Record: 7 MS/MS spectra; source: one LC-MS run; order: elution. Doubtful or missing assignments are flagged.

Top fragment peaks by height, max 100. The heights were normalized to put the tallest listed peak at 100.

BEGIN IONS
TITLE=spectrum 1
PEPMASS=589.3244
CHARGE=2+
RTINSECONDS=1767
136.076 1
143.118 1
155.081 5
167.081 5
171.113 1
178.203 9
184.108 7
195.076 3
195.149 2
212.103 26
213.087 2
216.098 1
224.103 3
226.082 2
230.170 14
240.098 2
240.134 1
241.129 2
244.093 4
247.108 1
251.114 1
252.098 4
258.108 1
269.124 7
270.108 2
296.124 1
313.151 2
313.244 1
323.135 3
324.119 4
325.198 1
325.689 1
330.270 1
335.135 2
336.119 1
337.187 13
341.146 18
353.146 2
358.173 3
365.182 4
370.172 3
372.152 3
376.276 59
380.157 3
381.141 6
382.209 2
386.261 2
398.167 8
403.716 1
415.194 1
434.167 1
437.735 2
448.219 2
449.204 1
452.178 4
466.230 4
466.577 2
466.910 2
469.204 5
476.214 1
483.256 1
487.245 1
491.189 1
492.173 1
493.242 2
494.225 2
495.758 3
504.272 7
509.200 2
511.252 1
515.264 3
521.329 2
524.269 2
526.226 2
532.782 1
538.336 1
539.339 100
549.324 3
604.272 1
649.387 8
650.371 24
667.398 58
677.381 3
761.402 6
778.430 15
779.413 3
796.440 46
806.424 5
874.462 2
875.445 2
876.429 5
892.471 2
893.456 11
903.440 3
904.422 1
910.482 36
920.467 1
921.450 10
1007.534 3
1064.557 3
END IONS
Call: LGPNEQYK(tmt), probability 0.99
Modified residues: a TMT 6/10/11-plex tag on K8 | Elemental formula: C50[13C]4H85N12[15N]O16 | Monoisotopic mass: 1176.6342 Da | Source protein: Cytochrome c oxidase subunit NDUFA4 (Ndufa4, Q62425) | Residues whose order the peaks leave open: none
Identified fragments: 376.28 -> y1, 539.34 -> y2, 667.40 -> y3, 796.44 -> y4, 910.48 -> y5, 1007.53 -> y6, 504.27 -> y6^2+, 1064.56 -> y7, 532.78 -> y7^2+, 171.11 -> b2, 382.21 -> b4, 511.25 -> b5, 521.33 -> y2-H2O, 649.39 -> y3-H2O, 650.37 -> y3-NH3, 778.43 -> y4-H2O, 779.41 -> y4-NH3, 892.47 -> y5-H2O, 893.46 -> y5-NH3, 495.76 -> y6-NH3^2+, 524.27 -> y7-NH3^2+, 365.18 -> b4-NH3, 493.24 -> b5-H2O, 494.23 -> b5-NH3, 143.12 -> a2, 483.26 -> a5, 155.08 -> internal GP, 184.11 -> internal PN-CO, 212.10 -> internal PN, 216.10 -> internal NE-CO, 226.08 -> internal NE-H2O, 240.10 -> internal EQ-H2O, 244.09 -> internal NE, 258.11 -> internal EQ, 269.12 -> internal GPN, 323.14 -> internal PNE-H2O, 341.15 -> internal PNE, 372.15 -> internal NEQ, 398.17 -> internal GPNE, 469.20 -> internal PNEQ, 136.08 -> immonium Y, 230.17 -> tag ion

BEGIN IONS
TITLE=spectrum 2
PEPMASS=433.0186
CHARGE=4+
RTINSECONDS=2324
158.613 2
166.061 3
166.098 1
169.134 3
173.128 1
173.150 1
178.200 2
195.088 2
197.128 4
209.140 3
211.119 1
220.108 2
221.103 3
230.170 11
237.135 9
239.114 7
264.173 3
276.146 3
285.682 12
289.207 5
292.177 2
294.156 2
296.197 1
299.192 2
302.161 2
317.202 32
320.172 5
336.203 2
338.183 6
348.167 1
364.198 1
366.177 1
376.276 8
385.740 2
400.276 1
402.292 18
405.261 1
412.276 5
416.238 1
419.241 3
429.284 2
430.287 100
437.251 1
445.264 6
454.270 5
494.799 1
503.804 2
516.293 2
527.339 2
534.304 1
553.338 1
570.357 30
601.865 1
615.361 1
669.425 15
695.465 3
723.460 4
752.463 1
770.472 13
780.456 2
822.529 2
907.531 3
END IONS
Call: (tmt)-SLPPVVHTVHGK(tmt), probability 0.99
Modified residues: a TMT 6/10/11-plex tag on the N-terminus and a TMT 6/10/11-plex tag on K12 | Elemental formula: C74[13C]8H135N19[15N]2O19 | Monoisotopic mass: 1728.0452 Da | Source protein: Liver carboxylesterase 1 (Ces1, Q8VCC2) | Residues whose order the peaks leave open: H10-G11
Identified fragments: 376.28 -> y1, 570.36 -> y3, 285.68 -> y3^2+, 669.43 -> y4, 770.47 -> y5, 385.74 -> y5^2+, 907.53 -> y6, 454.27 -> y6^2+, 503.80 -> y7^2+, 336.20 -> y7^3+, 553.34 -> y8^2+, 601.87 -> y9^2+, 317.20 -> b1, 430.29 -> b2, 527.34 -> b3, 723.46 -> b5, 822.53 -> b6, 752.46 -> y5-H2O, 445.26 -> y6-H2O^2+, 494.80 -> y7-H2O^2+, 412.28 -> b2-H2O, 289.21 -> a1, 402.29 -> a2, 695.47 -> a5, 169.13 -> internal PV-CO, 195.09 -> internal HG, 197.13 -> internal PV, 209.14 -> internal VH-CO, 211.12 -> internal HT-CO, 221.10 -> internal HT-H2O, 237.14 -> internal VH, 239.11 -> internal HT, 294.16 -> internal VHG, 296.20 -> internal PVV, 320.17 -> internal VHT-H2O, 338.18 -> internal VHT, 437.25 -> internal VVHT, 534.30 -> internal PVVHT, 230.17 -> tag ion

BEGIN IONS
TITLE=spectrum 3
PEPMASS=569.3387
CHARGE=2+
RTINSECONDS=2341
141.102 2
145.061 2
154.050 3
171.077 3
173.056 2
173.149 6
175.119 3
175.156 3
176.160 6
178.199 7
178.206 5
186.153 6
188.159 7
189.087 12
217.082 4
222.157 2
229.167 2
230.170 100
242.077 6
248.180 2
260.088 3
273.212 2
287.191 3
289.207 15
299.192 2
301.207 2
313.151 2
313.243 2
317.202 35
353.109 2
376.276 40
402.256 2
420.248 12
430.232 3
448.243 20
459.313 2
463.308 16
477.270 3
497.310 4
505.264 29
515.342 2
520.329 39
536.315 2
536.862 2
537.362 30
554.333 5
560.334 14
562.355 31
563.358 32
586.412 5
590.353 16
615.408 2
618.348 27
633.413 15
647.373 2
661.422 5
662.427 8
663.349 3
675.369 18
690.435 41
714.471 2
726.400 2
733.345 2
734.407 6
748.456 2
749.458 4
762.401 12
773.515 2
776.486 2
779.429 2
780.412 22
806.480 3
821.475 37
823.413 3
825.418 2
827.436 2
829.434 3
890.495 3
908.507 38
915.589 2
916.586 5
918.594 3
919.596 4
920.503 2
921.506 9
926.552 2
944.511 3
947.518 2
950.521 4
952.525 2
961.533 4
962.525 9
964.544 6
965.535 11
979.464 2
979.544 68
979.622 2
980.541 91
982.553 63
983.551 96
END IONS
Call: (tmt)-SMGLGSK(tmt), probability 0.99
Modified residues: a TMT 6/10/11-plex tag on the N-terminus and a TMT 6/10/11-plex tag on K7 | Elemental formula: C43[13C]8H90N10[15N]2O14S | Monoisotopic mass: 1136.6629 Da | Residues whose order the peaks leave open: none
Identified fragments: 376.28 -> y1, 463.31 -> y2, 520.33 -> y3, 633.41 -> y4, 690.44 -> y5, 821.48 -> y6, 317.20 -> b1, 448.24 -> b2, 505.26 -> b3, 618.35 -> b4, 675.37 -> b5, 762.40 -> b6, 615.41 -> y4-H2O, 430.23 -> b2-H2O, 289.21 -> a1, 420.25 -> a2, 477.27 -> a3, 590.35 -> a4, 647.37 -> a5, 734.41 -> a6, 560.33 -> precursor-H2O^2+, 230.17 -> tag ion

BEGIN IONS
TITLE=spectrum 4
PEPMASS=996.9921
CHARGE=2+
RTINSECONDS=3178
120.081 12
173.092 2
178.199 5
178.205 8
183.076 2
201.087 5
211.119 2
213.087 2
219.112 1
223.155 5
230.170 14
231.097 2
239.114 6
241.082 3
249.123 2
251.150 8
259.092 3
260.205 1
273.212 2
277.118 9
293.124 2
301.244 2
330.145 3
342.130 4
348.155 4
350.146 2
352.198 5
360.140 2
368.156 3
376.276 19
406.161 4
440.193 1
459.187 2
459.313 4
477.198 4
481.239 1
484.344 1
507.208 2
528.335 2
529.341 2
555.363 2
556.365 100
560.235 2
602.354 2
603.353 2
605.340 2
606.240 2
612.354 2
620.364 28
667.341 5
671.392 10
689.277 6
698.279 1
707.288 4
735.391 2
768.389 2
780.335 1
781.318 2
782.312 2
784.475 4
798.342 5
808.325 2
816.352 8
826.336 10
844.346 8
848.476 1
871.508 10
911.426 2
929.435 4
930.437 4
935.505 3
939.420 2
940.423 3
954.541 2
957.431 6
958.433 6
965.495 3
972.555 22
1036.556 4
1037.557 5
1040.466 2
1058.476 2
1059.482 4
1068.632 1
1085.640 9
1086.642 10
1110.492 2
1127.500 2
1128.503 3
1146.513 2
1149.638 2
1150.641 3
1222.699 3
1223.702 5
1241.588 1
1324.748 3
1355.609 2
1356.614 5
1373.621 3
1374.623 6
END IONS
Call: EAFEETHLTSLDPM(ox)K(tmt), probability 0.95
Modified residues: oxidation on M14 and a TMT 6/10/11-plex tag on K15 | Elemental formula: C84[13C]4H138N19[15N]O30S | Monoisotopic mass: 1991.9713 Da | Source protein: Pyridoxine-5'-phosphate oxidase (Pnpo, Q91XF0) | Residues whose order the peaks leave open: E1-A2, P13-M14
Identified fragments: 376.28 -> y1, 620.36 -> y3, 735.39 -> y4, 848.48 -> y5, 935.51 -> y6, 1036.56 -> y7, 1149.64 -> y8, 201.09 -> b2, 348.16 -> b3, 477.20 -> b4, 606.24 -> b5, 707.29 -> b6, 844.35 -> b7, 957.43 -> b8, 1058.48 -> b9, 1373.62 -> b12, 459.31 -> y2-CH4SO, 556.37 -> y3-CH4SO, 602.35 -> y3-H2O, 671.39 -> y4-CH4SO, 784.48 -> y5-CH4SO, 871.51 -> y6-CH4SO, 972.56 -> y7-CH4SO, 1085.64 -> y8-CH4SO, 1222.70 -> y9-CH4SO, 183.08 -> b2-H2O, 330.15 -> b3-H2O, 459.19 -> b4-H2O, 689.28 -> b6-H2O, 826.34 -> b7-H2O, 939.42 -> b8-H2O, 1040.47 -> b9-H2O, 1127.50 -> b10-H2O, 1355.61 -> b12-H2O, 173.09 -> a2, 816.35 -> a7, 929.44 -> a8, 342.13 -> internal EET-H2O, 350.15 -> internal ETH-H2O, 352.20 -> internal THL, 360.14 -> internal EET, 368.16 -> internal ETH, 406.16 -> internal FEE, 481.24 -> internal ETHL, 507.21 -> internal FEET, 120.08 -> immonium F, 230.17 -> tag ion, 930.44 -> a8 isotope, 958.43 -> b8 isotope, 1037.56 -> y7 isotope, 1086.64 -> y8-CH4SO isotope, 1150.64 -> y8 isotope

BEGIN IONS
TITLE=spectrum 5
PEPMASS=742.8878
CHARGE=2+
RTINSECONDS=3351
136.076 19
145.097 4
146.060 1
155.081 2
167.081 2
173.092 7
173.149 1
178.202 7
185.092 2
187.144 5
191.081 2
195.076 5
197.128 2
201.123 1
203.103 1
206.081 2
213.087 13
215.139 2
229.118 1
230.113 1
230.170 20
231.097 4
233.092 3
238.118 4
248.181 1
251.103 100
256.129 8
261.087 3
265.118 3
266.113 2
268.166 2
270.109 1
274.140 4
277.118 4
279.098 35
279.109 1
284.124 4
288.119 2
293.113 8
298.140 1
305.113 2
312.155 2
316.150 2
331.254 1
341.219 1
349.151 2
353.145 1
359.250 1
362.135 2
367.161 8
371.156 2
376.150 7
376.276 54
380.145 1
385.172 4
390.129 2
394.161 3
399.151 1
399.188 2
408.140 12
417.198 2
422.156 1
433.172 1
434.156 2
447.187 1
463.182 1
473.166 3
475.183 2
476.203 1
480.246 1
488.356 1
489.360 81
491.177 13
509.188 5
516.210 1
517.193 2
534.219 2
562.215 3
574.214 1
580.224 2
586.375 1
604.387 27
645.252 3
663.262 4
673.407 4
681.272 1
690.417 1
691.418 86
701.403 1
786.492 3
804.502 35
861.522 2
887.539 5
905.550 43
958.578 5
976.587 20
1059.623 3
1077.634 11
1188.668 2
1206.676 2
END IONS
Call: DYETATLSDIK(tmt), probability 0.99
Modified residues: a TMT 6/10/11-plex tag on K11 | Elemental formula: C62[13C]4H106N13[15N]O24 | Monoisotopic mass: 1483.7609 Da | Source protein: Alpha-actinin-4 (Actn4, P57780) | Residues whose order the peaks leave open: D1-Y2
Identified fragments: 376.28 -> y1, 489.36 -> y2, 604.39 -> y3, 691.42 -> y4, 804.50 -> y5, 905.55 -> y6, 976.59 -> y7, 1077.63 -> y8, 1206.68 -> y9, 279.10 -> b2, 408.14 -> b3, 509.19 -> b4, 580.22 -> b5, 681.27 -> b6, 359.25 -> y1-NH3, 586.38 -> y3-H2O, 673.41 -> y4-H2O, 786.49 -> y5-H2O, 887.54 -> y6-H2O, 958.58 -> y7-H2O, 1059.62 -> y8-H2O, 1188.67 -> y9-H2O, 261.09 -> b2-H2O, 390.13 -> b3-H2O, 491.18 -> b4-H2O, 562.22 -> b5-H2O, 663.26 -> b6-H2O, 251.10 -> a2, 380.15 -> a3, 145.10 -> internal TA-CO, 155.08 -> internal TA-H2O, 173.09 -> internal TA, 187.14 -> internal TL-CO, 197.13 -> internal TL-H2O, 201.12 -> internal LS, 203.10 -> internal ET-CO, 213.09 -> internal ET-H2O, 215.14 -> internal TL, 229.12 -> internal DI, 231.10 -> internal ET, 256.13 -> internal TAT-H2O, 265.12 -> internal YE-CO, 274.14 -> internal TAT, 293.11 -> internal YE, 298.14 -> internal LSD-H2O, 316.15 -> internal LSD, 376.15 -> internal YET-H2O, 394.16 -> internal YET, 417.20 -> internal TLSD, 136.08 -> immonium Y, 230.17 -> tag ion

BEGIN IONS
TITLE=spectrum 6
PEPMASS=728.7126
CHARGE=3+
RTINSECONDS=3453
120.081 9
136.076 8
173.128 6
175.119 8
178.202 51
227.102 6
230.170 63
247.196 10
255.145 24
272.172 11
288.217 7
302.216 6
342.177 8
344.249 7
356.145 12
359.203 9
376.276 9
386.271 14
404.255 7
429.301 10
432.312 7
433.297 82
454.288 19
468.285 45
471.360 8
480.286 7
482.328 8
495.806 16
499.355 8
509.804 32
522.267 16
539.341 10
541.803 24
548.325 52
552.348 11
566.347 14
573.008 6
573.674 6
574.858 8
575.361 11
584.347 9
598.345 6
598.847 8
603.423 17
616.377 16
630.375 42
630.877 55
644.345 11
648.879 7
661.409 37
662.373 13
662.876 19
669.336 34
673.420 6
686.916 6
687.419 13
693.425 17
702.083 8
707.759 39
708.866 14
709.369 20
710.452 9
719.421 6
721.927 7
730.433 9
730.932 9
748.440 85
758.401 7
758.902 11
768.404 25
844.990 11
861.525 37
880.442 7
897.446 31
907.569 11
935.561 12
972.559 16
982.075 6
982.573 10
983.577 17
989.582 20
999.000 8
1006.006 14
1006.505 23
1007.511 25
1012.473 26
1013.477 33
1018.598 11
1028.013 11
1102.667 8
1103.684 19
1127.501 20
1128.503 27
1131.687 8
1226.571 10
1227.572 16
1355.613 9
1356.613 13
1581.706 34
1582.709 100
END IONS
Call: (tmt)-K(tmt)P(ox)EEVDDEVFYSPR, probability 0.75
Identified fragments: 175.12 -> y1, 272.17 -> y2, 359.20 -> y3, 522.27 -> y4, 669.34 -> y5, 768.40 -> y6, 897.45 -> y7, 1012.47 -> y8, 1127.50 -> y9, 1226.57 -> y10, 1355.61 -> y11, 644.35 -> b7^2+, 708.87 -> b8^2+, 758.40 -> b9^2+, 255.15 -> y2-NH3, 342.18 -> y3-NH3, 120.08 -> immonium F, 136.08 -> immonium Y, 230.17 -> tag ion, 709.37 -> b8^2+ isotope, 758.90 -> b9^2+ isotope, 1013.48 -> y8 isotope, 1128.50 -> y9 isotope, 1356.61 -> y11 isotope

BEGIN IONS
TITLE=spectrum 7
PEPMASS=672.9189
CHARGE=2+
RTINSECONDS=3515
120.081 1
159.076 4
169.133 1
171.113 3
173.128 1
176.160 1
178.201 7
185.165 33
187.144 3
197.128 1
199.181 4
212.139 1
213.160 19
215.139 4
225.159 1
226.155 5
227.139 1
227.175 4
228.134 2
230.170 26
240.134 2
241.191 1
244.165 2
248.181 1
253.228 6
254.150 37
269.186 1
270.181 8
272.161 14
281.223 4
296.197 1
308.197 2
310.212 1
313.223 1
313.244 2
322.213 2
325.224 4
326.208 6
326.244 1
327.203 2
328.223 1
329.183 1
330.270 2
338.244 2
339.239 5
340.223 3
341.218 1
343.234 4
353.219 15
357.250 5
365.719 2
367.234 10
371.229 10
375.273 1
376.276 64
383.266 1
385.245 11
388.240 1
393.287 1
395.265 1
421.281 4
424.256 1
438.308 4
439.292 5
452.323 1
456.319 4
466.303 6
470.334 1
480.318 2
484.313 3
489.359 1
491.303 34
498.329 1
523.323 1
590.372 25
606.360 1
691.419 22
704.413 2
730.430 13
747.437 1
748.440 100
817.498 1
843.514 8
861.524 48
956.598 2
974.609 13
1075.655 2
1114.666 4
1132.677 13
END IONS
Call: VIGTLLGTVDK(tmt), probability 0.99
Modified residues: a TMT 6/10/11-plex tag on K11 | Elemental formula: C58[13C]4H110N13[15N]O18 | Monoisotopic mass: 1343.8227 Da | Source protein: Eukaryotic translation initiation factor 3 subunit F (Eif3f, Q9DCH4) | Residues whose order the peaks leave open: V1-I2
Identified fragments: 376.28 -> y1, 491.30 -> y2, 590.37 -> y3, 691.42 -> y4, 748.44 -> y5, 861.52 -> y6, 974.61 -> y7, 1075.66 -> y8, 1132.68 -> y9, 213.16 -> b2, 270.18 -> b3, 371.23 -> b4, 484.31 -> b5, 730.43 -> y5-H2O, 365.72 -> y5-H2O^2+, 843.51 -> y6-H2O, 956.60 -> y7-H2O, 1114.67 -> y9-H2O, 353.22 -> b4-H2O, 466.30 -> b5-H2O, 185.17 -> a2, 343.23 -> a4, 456.32 -> a5, 159.08 -> internal GT, 171.11 -> internal IG, 187.14 -> internal TL-CO, 197.13 -> internal TL-H2O, 199.18 -> internal LL-CO, 215.14 -> internal TL, 227.18 -> internal LL, 254.15 -> internal IGT-H2O, 272.16 -> internal IGT, 310.21 -> internal TLL-H2O, 328.22 -> internal TLL, 385.25 -> internal IGTL, 230.17 -> tag ion

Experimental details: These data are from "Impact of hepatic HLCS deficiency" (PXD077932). The analysed material came from Mus musculus. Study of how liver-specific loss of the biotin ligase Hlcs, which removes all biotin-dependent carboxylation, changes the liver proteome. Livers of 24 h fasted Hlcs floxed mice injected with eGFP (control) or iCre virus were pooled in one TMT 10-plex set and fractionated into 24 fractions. The sample was digested using trypsin. Data were collected with HCD fragmentation on Orbitrap Fusion Lumos.